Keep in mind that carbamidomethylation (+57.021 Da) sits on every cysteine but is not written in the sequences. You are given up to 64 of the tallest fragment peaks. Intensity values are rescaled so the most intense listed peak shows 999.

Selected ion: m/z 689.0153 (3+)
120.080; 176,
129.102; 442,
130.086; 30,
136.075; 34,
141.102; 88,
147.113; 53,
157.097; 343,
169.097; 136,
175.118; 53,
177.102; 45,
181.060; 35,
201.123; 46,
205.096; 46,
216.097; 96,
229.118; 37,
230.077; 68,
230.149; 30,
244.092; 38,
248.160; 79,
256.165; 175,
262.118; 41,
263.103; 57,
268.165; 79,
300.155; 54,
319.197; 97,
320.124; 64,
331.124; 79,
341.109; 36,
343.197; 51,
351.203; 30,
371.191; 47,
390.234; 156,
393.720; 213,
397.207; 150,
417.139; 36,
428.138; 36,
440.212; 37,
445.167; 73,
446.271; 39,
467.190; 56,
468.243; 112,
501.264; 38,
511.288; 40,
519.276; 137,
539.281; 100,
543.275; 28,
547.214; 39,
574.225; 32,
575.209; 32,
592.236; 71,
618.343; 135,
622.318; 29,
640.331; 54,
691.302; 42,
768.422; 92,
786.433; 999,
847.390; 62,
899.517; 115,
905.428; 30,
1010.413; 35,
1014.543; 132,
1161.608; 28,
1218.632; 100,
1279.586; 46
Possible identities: {"[+43.0058]-LVSQDNFGFDLPAVEAATK": "99%"}
PTMs: carbamylation on the N-terminus | Theoretical neutral mass: 2064.0164 Da | Mass error: +3.7 ppm | Explained intensity: 88% | Bonds covered: 14 of 18 | Taxon: Homo sapiens | Neutral mass: 2064.024 Da | Stretches of unproven order: Q4-F7, P12-A13
Fragment annotation: 120.080 [imm F], 129.102 [a1], 130.086 [y1-NH3], 141.102 [int. PA-CO], 147.113 [y1], 157.097 [b1], 169.097 [int. PA], 177.102 [int. FG-CO], 201.123 [int. DL-CO], 205.096 [int. FG], 216.097 [int. SQ], 229.118 [int. DL], 230.077 [int. DN], 230.149 [y2-H2O], 244.092 [int. QD], 248.160 [y2], 256.165 [b2], 262.118 [int. NF], 263.103 [int. FD], 268.165 [int. PAV], 300.155 [int. AVE], 319.197 [y3], 320.124 [int. GFD], 331.124 [int. SQD], 343.197 [b3], 371.191 [int. AVEA], 390.234 [y4], 393.720 [y8^2], 397.207 [int. DLPA], 445.167 [int. SQDN], 467.190 [int. FGFD], 468.243 [int. PAVEA], 501.264 [y5-H2O], 519.276 [y5], 539.281 [int. PAVEAA], 618.343 [y6], 768.422 [y8-H2O], 786.433 [y8], 847.390 [b7], 899.517 [y9], 905.428 [y17^2], 1014.543 [y10], 1161.608 [y11], 1218.632 [y12], 1279.586 [b11]

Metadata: The sample analysed here came from Homo sapiens. The proteins underwent trypsin digestion. For these spectra the fragmentation method was HCD.